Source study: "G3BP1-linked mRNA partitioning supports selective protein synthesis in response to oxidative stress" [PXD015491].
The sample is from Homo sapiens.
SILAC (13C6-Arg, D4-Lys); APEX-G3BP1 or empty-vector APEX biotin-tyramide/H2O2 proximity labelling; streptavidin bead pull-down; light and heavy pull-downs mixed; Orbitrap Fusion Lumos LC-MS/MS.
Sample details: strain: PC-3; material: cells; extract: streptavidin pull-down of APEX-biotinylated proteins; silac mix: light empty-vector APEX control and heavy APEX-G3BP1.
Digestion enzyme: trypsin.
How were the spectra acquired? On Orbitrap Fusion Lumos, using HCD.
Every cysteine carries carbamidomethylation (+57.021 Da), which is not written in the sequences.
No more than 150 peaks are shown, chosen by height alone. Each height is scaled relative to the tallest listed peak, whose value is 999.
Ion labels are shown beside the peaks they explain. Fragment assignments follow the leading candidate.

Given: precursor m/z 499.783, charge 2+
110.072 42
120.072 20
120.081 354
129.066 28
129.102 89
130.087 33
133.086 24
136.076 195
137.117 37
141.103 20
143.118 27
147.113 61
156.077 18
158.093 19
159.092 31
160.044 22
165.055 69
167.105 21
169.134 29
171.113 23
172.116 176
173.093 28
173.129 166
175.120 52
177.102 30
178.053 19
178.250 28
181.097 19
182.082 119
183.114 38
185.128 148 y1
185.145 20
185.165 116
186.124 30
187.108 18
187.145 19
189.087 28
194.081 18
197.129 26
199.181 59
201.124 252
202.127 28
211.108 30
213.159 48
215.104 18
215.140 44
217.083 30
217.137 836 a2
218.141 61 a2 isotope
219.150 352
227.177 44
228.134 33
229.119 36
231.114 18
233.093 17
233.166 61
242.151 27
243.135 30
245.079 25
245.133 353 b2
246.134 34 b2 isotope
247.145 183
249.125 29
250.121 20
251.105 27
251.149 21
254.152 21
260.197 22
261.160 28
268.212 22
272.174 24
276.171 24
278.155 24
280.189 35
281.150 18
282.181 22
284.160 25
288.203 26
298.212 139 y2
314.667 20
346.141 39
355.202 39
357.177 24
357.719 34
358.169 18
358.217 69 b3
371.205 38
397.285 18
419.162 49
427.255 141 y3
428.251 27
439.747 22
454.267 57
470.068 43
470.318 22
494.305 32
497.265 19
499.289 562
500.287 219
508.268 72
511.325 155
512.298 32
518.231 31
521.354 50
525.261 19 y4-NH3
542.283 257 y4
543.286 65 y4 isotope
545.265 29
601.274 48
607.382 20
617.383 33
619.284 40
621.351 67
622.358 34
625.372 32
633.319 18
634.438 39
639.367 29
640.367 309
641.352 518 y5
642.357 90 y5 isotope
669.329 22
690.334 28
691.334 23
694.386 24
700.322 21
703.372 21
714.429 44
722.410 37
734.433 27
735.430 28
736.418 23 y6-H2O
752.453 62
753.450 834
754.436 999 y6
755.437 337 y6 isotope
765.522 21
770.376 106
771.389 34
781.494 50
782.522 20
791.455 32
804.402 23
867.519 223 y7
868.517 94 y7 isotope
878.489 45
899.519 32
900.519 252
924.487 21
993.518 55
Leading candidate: MLLVDELR(+10.01), 0.99
Mods: a heavy SILAC label on R8
Chemical formula: C37[13C]6H77N7[15N]4O13S
Calculated monoisotopic mass: 997.5506 Da
Bond coverage: 7 of 7
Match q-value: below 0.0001